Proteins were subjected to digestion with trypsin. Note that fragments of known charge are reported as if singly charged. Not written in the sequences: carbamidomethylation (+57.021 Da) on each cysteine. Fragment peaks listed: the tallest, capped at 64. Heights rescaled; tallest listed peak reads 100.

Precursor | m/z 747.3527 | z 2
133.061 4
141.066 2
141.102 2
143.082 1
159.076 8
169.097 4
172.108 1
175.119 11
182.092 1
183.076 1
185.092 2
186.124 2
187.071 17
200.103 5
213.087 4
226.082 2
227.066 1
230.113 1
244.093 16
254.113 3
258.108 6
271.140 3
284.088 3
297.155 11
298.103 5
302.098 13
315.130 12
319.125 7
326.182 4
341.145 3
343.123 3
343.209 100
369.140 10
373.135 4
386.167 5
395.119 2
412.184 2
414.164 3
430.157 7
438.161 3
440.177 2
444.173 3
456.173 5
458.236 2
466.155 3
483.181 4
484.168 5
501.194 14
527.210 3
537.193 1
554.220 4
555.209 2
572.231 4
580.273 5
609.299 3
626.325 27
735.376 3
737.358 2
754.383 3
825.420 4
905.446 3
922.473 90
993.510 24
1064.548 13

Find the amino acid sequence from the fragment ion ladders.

Precursor m/z = 747.3527, charge = 2+, neutral mass = 1492.691 Da.

Reading the y ions from the C-terminus, with water plus a proton (19.018) as the start:
y1 175.119: +156.101 = R
y3 343.209: +168.090 = a mass that would fit A + P
y4 458.236: +115.027 = D
y6 626.325: +168.089 = a mass that would fit A + P
y7 754.383: +128.058 = Q
y8 825.420: +71.037 = A
y9 922.473: +97.053 = P
y10 993.510: +71.037 = A
y11 1064.548: +71.038 = A
Last y ion to whole peptide (MH+): 429.15 = residues not identified by this step

b-ion series, N-terminus onward, starting at 1.007 (a proton):
b? 187.071: +186.064 = a mass that would fit W, or A + D, or E + G
b? 302.098: +115.027 = D
b? 430.157: +128.059 = Q
b? 501.194: +71.037 = A
b? 572.231: +71.037 = A

The steps fix [186.064]DQAAPAQ[168.089]D[168.090]R, where a mass stands for residues that they leave open.

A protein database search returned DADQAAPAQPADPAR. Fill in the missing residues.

186.064: DA, 186.064 by calculation
168.089: PA, 168.090 by calculation
168.090: PA, 168.090 by calculation
Whole peptide: calculated 1492.691 Da, measured 1492.691.

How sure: high
Explained peaks: internal-AP-CO (141.10); internal-AA (143.08); a2 (159.08); internal-AP (169.10); internal-QA-CO (172.11); y1 (175.12); internal-DP-CO (185.09); b2 (187.07); internal-QA (200.10); internal-DP (213.09); internal-DQ (244.09); internal-QAA (271.14); b3-H2O (284.09); internal-PAQ (297.16); b3 (302.10); internal-ADQ (315.13); y3-NH3 (326.18); y3 (343.21); internal-ADQA (386.17); internal-QPAD (412.18); b4 (430.16); y4 (458.24); b5-H2O (483.18); b5-NH3 (484.17); b5 (501.19); b6-H2O (554.22); b6-NH3 (555.21); b6 (572.23); internal-PAQPAD (580.27); y6-NH3 (609.30); y6 (626.33); y7-NH3 (737.36); y7 (754.38); y8 (825.42); y9-NH3 (905.45); y9 (922.47); y10 (993.51); y11 (1064.55)